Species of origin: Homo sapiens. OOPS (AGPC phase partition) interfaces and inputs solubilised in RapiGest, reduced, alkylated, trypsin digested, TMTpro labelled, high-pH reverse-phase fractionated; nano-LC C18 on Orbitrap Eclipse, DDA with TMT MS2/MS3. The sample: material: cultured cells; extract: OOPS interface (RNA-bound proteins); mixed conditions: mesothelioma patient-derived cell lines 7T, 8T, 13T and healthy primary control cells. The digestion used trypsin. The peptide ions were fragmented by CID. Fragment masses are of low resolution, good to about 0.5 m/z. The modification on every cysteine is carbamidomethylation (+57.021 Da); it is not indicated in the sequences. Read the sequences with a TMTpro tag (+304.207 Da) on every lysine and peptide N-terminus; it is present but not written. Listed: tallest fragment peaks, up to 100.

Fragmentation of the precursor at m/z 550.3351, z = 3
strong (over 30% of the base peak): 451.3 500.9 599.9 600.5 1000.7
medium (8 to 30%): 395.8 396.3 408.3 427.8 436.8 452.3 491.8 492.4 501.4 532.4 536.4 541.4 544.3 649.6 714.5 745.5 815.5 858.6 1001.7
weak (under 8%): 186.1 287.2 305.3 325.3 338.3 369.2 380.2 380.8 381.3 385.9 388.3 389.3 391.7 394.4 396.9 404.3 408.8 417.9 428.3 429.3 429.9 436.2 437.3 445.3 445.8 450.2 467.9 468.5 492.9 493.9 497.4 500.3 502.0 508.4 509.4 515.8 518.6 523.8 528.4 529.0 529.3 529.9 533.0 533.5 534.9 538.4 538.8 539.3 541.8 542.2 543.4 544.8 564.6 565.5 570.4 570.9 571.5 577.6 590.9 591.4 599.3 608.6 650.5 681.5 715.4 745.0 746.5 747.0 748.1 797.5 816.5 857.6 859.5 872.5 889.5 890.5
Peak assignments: 404.3 [b1]; 408.3 [b4 2+]; 427.8 [b5-H2O 2+]; 436.8 [b5 2+]; 451.3 [y1]; 452.3 [y1 iso1]; 491.8 [b6-H2O 2+]; 500.9 [b6 2+]; 532.4 [y2-H2O]; 599.9 [b8 2+]; 649.6 [y3]; 650.5 [y3 iso1]; 714.5 [b3]; 715.4 [b3 iso1]; 815.5 [b4]; 816.5 [b4 iso1]; 872.5 [b5]; 1000.7 [b6]; 1001.7 [b6 iso1]
Assignment: VFYTGQVVK (99%)
Monoisotopic mass: 1647.9845 Da; Share of listed intensity explained: 51%; Cleavages seen: 6 of 8